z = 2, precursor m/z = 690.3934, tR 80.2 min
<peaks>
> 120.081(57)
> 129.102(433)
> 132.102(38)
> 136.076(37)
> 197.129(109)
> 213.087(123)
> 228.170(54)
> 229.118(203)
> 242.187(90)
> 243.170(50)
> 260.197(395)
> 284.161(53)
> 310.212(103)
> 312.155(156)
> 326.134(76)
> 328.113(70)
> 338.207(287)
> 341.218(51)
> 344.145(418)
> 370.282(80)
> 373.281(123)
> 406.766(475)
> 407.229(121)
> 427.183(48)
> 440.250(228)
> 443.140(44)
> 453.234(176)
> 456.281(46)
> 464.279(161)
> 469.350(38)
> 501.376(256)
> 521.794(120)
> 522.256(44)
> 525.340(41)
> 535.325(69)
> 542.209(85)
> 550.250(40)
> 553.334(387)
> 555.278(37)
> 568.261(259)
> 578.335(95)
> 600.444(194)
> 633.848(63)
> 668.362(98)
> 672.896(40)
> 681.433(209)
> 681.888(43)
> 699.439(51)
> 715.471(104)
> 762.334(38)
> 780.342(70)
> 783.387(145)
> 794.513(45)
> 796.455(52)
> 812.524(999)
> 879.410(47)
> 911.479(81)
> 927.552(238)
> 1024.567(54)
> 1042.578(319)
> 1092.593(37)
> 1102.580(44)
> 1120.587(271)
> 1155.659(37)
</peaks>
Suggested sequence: (pyro)-QLLDDPDVKIKL, 99%
Modified residues: cyclisation to pyroglutamate on the N-terminus
Mass error: +1.1 ppm
Bonds covered: 10 of 11
Protein: Arylacetamide deacetylase (AADAC, P22760)
Organism: Homo sapiens
Matched peaks:
m/z 132.102: y1
m/z 197.129: a2
m/z 213.087: int. DP
m/z 228.170: int. VK
m/z 229.118: int. LD
m/z 242.187: y2-H2O
m/z 243.170: y2-NH3
m/z 260.197: y2
m/z 310.212: a3
m/z 312.155: int. PDV
m/z 328.113: int. DDP
m/z 338.207: b3
m/z 344.145: int. LDD
m/z 370.282: int. KIK
m/z 373.281: y3
m/z 406.766: y7^2
m/z 427.183: int. DPDV
m/z 440.250: int. PDVK
m/z 443.140: int. DDPD
m/z 453.234: b4
m/z 456.281: int. DVKI
m/z 464.279: y8^2
m/z 469.350: int. VKIK
m/z 501.376: y4
m/z 521.794: y9^2
m/z 550.250: b5-H2O
m/z 553.334: int. PDVKI
m/z 568.261: b5
m/z 578.335: y10^2
m/z 600.444: y5
m/z 681.433: int. PDVKIK
m/z 715.471: y6
m/z 762.334: b7-H2O
m/z 780.342: b7
m/z 794.513: y7-H2O
m/z 812.524: y7
m/z 879.410: b8
m/z 927.552: y8
m/z 1024.567: y9-H2O
m/z 1042.578: y9
m/z 1092.593: a10
m/z 1102.580: b10-H2O
m/z 1120.587: b10
m/z 1155.659: y10

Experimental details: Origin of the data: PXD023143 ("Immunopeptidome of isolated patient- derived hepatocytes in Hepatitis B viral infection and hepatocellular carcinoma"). In terms of species, the sample is from Homo sapiens. Sample conditions: extract: HLA-I bound peptides (immunoprecipitation). Protease: none. The measurements used Orbitrap Fusion Lumos as the mass spectrometer and HCD for fragmentation.